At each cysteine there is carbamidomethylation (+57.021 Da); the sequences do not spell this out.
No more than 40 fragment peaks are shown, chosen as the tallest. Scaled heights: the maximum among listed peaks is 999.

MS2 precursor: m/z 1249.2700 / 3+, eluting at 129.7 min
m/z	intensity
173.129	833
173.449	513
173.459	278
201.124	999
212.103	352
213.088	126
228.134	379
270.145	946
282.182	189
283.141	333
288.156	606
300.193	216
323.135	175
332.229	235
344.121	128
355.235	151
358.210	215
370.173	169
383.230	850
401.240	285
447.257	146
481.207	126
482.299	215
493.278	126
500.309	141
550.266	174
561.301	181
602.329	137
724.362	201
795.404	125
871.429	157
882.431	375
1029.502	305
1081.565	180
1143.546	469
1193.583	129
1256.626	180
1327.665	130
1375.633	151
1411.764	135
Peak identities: 332.23 [y3 +GKK] | 447.26 [y4 +N(deam)] | 561.30 [y5 +N] | 724.36 [y6 +Y] | 795.40 [y7 +A] | 882.43 [y8 +S] | 1029.50 [y9 +F] | 1143.55 [y10 +N] | 1256.63 [y11 +I] | 1327.67 [y12 +A] | 201.12 [b2 +TV] | 288.16 [b3 +S] | 401.24 [b4 +I] | 500.31 [b5 +V] | 270.15 [b3-H2O] | 383.23 [b4-H2O] | 482.30 [b5-H2O] | 173.13 [a2] | 212.10 [internal-PN] | 228.13 [internal-VQ] | 282.18 [internal-VSI-H2O] | 283.14 [internal-PNA] | 300.19 [internal-VSI] | 370.17 [internal-PNAS] | 481.21 [internal-FFDA] | 550.27 [internal-PFTGF]
Rank 1: TVSIVQPNASPFTGFFFDADYNAINFSAYNN(deam)GKK (prob. 0.90)
Modified residues: deamidation on N31
Elemental formula: C173H245N41O53
Error: +3.9 ppm
Explained intensity: 78%
Protein: Autotransporter domain-containing protein (HMPREF0397_1414, D5RDX9)
Observed mass: 3744.788 Da
Stretches of unproven order: T1-V2, Q6-N22, G32-K34

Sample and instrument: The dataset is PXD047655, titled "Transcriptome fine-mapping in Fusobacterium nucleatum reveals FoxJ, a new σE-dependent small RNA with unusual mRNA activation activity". The sample was taken from Fusobacterium nucleatum subsp. nucleatum ATCC 23726. Experimental condition: strain: ATCC 23726; material: cells; genome: NZ_CP028109.1. Proteolysis: trypsin. Fragmentation: HCD; instrument: Orbitrap Fusion.